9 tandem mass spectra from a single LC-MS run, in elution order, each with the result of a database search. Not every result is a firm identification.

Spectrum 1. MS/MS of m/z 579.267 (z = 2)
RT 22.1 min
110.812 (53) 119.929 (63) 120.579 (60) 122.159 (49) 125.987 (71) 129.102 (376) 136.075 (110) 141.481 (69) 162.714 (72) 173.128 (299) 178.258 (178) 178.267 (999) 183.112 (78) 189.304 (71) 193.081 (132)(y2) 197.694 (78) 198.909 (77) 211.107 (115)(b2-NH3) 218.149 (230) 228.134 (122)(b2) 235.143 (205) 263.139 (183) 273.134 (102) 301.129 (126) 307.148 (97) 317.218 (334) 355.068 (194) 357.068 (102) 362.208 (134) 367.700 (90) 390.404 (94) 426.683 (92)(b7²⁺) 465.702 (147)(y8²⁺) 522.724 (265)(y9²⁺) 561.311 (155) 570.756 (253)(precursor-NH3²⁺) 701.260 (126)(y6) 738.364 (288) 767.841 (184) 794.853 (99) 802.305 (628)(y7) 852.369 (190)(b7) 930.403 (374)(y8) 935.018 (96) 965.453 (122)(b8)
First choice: LNKTDEEISS with a sodium ion in place of a proton (+21.982 Da) (unlocalised) - 0.90

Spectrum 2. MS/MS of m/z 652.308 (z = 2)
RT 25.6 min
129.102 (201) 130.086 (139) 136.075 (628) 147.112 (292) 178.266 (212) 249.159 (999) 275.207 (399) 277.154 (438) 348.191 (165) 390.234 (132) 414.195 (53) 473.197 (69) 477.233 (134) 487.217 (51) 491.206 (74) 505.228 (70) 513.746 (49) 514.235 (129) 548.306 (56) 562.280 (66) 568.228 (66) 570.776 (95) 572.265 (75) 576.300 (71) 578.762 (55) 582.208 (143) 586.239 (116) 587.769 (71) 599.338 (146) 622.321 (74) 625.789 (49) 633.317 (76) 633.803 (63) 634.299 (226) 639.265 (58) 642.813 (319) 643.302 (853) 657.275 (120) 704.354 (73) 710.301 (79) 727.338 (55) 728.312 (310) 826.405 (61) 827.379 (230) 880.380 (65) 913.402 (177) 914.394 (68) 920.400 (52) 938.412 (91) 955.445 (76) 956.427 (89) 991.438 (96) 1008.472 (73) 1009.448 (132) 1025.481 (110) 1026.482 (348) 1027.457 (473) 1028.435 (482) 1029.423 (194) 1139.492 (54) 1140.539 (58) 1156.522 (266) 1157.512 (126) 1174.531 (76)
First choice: no confident match

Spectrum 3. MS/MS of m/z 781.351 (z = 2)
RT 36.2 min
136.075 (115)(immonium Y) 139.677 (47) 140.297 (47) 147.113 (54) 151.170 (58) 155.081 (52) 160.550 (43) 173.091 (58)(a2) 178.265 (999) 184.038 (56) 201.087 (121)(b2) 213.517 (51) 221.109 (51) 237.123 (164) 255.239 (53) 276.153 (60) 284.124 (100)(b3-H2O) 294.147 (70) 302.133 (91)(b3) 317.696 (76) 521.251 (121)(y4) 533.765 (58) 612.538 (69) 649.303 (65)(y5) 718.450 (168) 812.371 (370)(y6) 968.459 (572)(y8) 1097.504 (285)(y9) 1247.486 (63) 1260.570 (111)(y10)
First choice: AETYEGVYQC[Carbamidomethyl]TAR[Methyl] - 0.85
Mods: carbamidomethylation on C10 and methylation on R13; Molecular formula: C66H100N18O24S; Residues whose order the peaks leave open: A1-E2, G6-V7, C10-R13

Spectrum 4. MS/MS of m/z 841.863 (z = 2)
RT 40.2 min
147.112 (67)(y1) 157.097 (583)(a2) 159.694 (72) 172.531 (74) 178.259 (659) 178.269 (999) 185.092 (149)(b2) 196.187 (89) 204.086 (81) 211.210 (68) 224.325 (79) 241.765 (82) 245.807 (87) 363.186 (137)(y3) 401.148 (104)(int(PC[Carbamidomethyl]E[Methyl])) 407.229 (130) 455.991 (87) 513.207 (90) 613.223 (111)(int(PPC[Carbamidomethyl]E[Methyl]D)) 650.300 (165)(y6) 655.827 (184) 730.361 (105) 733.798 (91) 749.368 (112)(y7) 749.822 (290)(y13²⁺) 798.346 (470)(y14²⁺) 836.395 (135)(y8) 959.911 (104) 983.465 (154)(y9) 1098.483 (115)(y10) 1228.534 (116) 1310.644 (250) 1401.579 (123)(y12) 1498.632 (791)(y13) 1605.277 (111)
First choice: SPPC[Carbamidomethyl]E[Methyl]DFSVTGESEK - 0.80; alternatively SPPC[Carbamidomethyl]ED[Methyl]FSVTGESEK - 0.05

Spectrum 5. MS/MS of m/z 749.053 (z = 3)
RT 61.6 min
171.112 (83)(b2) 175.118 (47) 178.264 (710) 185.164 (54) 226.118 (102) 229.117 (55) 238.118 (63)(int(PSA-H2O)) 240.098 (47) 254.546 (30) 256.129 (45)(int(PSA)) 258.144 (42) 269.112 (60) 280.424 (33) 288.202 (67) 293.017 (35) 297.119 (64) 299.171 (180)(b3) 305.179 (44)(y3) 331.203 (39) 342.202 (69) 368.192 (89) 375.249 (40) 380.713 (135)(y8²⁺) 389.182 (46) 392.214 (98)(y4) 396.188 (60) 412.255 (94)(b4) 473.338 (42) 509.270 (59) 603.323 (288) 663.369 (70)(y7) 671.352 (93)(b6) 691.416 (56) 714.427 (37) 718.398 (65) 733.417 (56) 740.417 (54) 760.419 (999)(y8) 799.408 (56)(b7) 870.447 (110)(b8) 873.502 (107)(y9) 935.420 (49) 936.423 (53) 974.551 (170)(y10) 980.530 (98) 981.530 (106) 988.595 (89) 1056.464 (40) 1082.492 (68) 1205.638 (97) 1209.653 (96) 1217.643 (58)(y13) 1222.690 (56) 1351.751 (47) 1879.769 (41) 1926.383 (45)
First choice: AVQLMQQAASN[Deamidated]GATLPSALSASK - 0.90
Mods: deamidation on N11; Molecular formula: C94H161N27O34S; Residues whose order the peaks leave open: A1-V2, M5-Q6, A9-S10, N11-A13, S17-L19, A21-K23

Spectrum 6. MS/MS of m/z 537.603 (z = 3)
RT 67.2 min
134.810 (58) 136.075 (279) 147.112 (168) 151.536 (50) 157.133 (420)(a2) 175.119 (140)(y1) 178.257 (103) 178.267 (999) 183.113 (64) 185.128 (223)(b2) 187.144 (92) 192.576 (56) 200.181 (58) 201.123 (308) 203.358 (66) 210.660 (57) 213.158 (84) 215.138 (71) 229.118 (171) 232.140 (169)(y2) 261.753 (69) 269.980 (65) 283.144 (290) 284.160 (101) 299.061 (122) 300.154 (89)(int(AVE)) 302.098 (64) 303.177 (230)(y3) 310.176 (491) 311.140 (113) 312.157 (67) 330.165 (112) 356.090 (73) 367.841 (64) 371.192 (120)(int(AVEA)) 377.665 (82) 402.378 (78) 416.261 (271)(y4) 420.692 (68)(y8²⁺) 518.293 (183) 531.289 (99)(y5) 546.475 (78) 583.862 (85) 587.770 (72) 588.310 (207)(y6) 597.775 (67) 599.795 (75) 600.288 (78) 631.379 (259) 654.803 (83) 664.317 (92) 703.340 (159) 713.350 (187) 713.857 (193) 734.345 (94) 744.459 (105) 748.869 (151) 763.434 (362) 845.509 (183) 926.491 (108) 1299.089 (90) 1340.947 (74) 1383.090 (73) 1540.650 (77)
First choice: LAVEALSSLDGDLAGR and an aluminium ion in place of three protons (+23.958 Da), position not fixed by the fragments - 0.90

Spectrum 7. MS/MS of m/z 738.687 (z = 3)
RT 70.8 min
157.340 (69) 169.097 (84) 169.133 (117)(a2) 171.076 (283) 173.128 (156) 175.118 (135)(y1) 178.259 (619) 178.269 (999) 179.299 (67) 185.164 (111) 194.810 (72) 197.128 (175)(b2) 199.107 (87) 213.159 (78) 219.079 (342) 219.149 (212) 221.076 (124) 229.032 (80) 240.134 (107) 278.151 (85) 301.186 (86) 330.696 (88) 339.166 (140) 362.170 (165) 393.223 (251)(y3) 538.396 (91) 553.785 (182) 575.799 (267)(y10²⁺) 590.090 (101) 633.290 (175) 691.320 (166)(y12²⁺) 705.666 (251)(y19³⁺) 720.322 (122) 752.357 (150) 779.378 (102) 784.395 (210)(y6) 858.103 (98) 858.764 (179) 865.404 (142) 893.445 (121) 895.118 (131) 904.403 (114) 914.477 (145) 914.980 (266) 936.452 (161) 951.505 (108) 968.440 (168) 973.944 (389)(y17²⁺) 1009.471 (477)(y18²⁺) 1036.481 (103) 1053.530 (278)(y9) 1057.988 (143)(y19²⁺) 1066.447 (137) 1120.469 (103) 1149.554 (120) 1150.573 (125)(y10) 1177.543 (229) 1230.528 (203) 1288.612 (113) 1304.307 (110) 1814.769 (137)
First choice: VPADTEVVC[Carbamidomethyl]APPTAYIDFAR and a sodium ion in place of a proton (+21.982 Da), position not fixed by the fragments - 0.40

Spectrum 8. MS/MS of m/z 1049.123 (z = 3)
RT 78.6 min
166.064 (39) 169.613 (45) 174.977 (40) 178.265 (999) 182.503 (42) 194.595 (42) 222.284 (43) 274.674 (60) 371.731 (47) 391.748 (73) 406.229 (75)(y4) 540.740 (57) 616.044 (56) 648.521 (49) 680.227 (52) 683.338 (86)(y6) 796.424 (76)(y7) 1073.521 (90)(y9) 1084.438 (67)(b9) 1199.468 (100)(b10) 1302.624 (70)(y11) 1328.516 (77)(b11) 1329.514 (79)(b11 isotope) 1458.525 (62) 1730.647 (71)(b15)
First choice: C[Pyro-carbamidomethyl]GFIHEDELDEETGDITQNYINYGTTK - 0.35

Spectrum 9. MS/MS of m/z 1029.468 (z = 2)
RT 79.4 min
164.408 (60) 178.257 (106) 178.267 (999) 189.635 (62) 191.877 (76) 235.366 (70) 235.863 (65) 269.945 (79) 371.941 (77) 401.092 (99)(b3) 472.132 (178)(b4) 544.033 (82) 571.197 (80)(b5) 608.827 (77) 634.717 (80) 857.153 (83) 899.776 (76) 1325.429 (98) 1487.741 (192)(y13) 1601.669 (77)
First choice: C[Pyro-carbamidomethyl]C[Carbamidomethyl]PAVGTLYNTNTLESFK - 0.40

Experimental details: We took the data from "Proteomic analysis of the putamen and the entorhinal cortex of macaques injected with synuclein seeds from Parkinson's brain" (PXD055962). Sample details: organism: Papio (baboon). Digestion of the proteins employed trypsin. Peptides were fragmented with HCD and the spectra were recorded on Orbitrap Fusion Lumos.